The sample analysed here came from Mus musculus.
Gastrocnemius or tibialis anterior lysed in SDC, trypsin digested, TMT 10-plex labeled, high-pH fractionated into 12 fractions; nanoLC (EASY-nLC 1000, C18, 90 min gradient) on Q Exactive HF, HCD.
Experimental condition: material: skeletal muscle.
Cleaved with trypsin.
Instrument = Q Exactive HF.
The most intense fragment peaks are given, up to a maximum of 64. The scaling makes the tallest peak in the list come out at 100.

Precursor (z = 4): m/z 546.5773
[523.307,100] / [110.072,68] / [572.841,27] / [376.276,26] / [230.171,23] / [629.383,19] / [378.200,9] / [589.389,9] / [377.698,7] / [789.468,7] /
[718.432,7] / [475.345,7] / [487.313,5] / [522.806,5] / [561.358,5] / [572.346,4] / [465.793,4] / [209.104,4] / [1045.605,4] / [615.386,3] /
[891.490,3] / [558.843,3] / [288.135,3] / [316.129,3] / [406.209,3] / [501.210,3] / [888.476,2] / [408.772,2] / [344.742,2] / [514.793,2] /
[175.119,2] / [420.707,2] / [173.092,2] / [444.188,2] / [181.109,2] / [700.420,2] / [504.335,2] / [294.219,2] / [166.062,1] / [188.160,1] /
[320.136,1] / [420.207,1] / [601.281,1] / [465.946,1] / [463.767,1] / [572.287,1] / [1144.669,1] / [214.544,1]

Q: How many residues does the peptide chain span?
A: Residues: 13.

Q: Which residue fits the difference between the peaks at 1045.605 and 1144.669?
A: The difference is 99.064, which corresponds to valine (V), residue mass 99.068.

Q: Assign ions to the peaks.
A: 376.276: y1, 475.345: y2, 589.389: y3, 718.432: y4, 789.468: y5, 463.767: y6^2, 294.219: b1^2, 344.742: b2^2, 408.772: b3^2, 465.793: b4^2, 1045.605: b5, 523.307: b5^2, 1144.669: b6, 572.841: b6^2, 629.383: b7^2, 700.420: y4-H2O, 514.793: b5-NH3^2, 181.109: internal HA-CO, 209.104: internal HA, 110.072: Imm-H, 230.171: cleaved tag

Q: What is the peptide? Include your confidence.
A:
- [+229.1629]-K[+229.1629]TQNDVLHAENVK[+229.1629] [99%]